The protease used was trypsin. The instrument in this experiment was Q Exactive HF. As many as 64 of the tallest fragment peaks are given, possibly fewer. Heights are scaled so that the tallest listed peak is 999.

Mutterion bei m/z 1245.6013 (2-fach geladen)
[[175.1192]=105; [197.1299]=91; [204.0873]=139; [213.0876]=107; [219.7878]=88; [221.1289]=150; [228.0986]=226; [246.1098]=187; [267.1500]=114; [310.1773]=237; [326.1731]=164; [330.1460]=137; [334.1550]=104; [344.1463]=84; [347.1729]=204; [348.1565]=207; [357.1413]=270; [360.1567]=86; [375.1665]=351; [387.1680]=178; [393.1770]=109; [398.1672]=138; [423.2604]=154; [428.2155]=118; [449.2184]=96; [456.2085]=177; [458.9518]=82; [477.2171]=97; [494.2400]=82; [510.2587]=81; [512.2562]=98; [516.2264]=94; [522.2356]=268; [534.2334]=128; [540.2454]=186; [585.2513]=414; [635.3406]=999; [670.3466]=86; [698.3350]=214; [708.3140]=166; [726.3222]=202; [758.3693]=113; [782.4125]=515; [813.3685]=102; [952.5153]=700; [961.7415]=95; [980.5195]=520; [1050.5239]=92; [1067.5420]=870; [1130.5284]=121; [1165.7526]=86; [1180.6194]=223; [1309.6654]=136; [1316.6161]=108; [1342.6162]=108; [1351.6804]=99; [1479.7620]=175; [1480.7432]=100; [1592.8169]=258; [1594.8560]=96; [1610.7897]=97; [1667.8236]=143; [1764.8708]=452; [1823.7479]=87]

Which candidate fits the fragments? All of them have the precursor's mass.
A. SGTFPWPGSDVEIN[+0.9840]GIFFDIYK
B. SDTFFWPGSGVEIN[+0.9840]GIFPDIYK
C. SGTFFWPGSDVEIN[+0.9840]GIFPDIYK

SGTFFWPGSDVEIN[+0.9840]GIFPDIYK, labeled C.

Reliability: 0.99
Peaks accounted for: {"int(PD)": 213.0876, "b3-H2O": 228.0986, "b3": 246.1098, "y2": 310.1773, "int(PDI)": 326.1731, "int(FW)": 334.1550, "int(DVE)": 344.1463, "int(PGSD)": 357.1413, "int(FPD)": 360.1567, "b4-H2O": 375.1665, "b4": 393.1770, "y3": 423.2604, "int(PGSDV)": 456.2085, "b5-H2O": 522.2356, "b5": 540.2454, "int(PGSDVE)": 585.2513, "y5": 635.3406, "a6": 698.3350, "b6-H2O": 708.3140, "b6": 726.3222, "y6": 782.4125, "y8": 952.5153, "y9-NH3": 1050.5239, "y9": 1067.5420, "y10": 1180.6194, "y11": 1309.6654, "y14": 1610.7897, "y15": 1667.8236, "y16": 1764.8708}